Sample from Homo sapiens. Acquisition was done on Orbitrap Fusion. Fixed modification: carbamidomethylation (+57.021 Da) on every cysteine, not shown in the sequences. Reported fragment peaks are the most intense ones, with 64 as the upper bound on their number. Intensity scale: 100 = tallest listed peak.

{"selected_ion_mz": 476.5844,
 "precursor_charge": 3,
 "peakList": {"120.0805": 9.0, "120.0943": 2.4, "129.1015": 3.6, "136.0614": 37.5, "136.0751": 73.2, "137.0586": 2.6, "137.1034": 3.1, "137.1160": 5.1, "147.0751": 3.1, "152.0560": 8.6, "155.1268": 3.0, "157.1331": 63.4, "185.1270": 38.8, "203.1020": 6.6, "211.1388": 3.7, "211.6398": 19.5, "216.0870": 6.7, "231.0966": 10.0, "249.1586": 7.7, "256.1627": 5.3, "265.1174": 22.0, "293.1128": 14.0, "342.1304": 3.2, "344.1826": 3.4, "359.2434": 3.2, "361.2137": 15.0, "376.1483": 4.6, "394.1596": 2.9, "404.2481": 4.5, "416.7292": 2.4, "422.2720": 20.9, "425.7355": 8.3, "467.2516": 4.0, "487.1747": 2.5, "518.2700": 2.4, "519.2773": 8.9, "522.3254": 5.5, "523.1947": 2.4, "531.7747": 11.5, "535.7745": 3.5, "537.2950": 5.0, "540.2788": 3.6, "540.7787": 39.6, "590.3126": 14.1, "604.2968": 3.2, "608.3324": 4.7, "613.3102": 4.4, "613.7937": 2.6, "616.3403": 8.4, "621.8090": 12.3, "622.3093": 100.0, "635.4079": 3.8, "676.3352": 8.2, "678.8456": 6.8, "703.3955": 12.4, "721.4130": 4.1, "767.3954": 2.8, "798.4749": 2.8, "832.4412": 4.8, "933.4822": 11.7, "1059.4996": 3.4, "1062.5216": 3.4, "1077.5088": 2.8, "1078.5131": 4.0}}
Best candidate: ALYETELADAR(+10)R(+10) [very high, 99%]
Calculated mass: 1426.7319 Da
Explained intensity: 76%
Source protein: Lamin-B1 (LMNB1, P20700)
Interpreted peaks: Imm-Y 136.0751, a2 157.1331, b2 185.1270, internal-ET-CO 203.1020, y3²⁺ 211.6398, internal-ET 231.0966, internal-YE-CO 265.1174, internal-YE 293.1128, internal-TEL 344.1826, y6²⁺ 361.2137, internal-YET-H2O 376.1483, internal-YET 394.1596, y7-H2O²⁺ 416.7292, y3 422.2720, y7²⁺ 425.7355, y8-H2O²⁺ 467.2516, y4-H2O 519.2773, internal-YETE 523.1947, y9-H2O²⁺ 531.7747, y4 537.2950, y9²⁺ 540.7787, y5-H2O 590.3126, y5 608.3324, b11-H2O²⁺ 613.3102, b11-NH3²⁺ 613.7937, b11²⁺ 622.3093, y11²⁺ 678.8456, y6-H2O 703.3955, y6 721.4130, y7-H2O 832.4412, y8-H2O 933.4822, b10-H2O 1059.4996, y9-H2O 1062.5216, b10 1077.5088